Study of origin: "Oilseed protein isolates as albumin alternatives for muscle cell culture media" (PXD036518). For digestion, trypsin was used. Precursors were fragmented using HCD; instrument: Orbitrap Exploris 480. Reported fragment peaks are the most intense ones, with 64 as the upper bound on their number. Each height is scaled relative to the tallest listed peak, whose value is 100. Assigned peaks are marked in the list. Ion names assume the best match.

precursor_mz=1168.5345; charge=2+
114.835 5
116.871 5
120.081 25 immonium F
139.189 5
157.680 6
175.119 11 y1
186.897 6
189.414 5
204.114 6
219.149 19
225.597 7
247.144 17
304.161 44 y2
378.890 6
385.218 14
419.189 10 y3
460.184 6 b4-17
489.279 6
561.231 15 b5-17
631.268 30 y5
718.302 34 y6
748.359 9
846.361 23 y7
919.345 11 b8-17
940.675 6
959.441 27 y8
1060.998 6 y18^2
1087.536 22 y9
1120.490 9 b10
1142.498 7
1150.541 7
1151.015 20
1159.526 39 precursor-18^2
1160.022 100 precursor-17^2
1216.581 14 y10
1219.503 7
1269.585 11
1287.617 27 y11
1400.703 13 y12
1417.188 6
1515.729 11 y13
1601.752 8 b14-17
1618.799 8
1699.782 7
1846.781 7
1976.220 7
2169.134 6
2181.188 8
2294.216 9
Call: QSFNTNEDIAEKLQSPDDER (99%)
Mods: none
Elemental formula: C96H150N28O40
Calculated mass: 2335.0564 Da
Error: -0.8 ppm
Intensity explained: 68%
Cleavages seen: 13 of 19
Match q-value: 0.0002
From protein: Glycinin G4 (GY4, P02858)
Neutral mass: 2335.054 Da
Order not fixed by the main ion series: Q1-S2, F3-E7, P16-D17